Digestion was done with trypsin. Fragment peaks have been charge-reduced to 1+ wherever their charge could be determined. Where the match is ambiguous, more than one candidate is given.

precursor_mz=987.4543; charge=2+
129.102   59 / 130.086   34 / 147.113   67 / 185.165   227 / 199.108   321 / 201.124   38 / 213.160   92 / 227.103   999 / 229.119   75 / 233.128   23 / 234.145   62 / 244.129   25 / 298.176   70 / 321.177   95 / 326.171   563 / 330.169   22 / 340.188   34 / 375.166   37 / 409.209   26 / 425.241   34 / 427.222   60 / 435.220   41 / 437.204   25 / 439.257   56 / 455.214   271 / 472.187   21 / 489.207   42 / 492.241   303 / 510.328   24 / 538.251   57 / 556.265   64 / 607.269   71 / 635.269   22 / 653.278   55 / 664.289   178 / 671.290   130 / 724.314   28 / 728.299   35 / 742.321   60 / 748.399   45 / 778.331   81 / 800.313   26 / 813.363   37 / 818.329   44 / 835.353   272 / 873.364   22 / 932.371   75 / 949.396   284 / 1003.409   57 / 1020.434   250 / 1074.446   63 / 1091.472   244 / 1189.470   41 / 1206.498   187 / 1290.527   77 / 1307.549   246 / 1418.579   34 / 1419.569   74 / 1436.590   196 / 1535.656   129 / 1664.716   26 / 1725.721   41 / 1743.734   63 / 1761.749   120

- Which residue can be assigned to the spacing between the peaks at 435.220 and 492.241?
  The interval measures 57.021 and matches glycine (G), residue mass 57.021.

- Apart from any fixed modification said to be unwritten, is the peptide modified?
  Yes. Modification entry: deamidation on N15.

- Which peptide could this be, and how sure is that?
  VLPEVETDAANGNGN(deam)GNSSK 99%

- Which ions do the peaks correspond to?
  y1 147.113; y2 234.145; y3 321.177; y4 435.220; y5 492.241; y6 607.269; y7 664.289; y8 778.331; y9 835.353; y10 949.396; y11 1020.434; y12 1091.472; y13 1206.498; y14 1307.549; y15 1436.590; y16 1535.656; y18 1761.749; b2 213.160; b4 439.257; y1-H2O 129.102; y1-NH3 130.086; y9-NH3 818.329; y10-NH3 932.371; y11-NH3 1003.409; y12-NH3 1074.446; y13-NH3 1189.470; y14-NH3 1290.527; y15-H2O 1418.579; y15-NH3 1419.569; y18-H2O 1743.734; a2 185.165; int PE-CO 199.108; int EV-CO 201.124; int PE 227.103; int EV 229.119; int PEV 326.171; int VET 330.169; int LPE 340.188; int PEVE 455.214; int PEVET 556.265; int PEVETD 671.290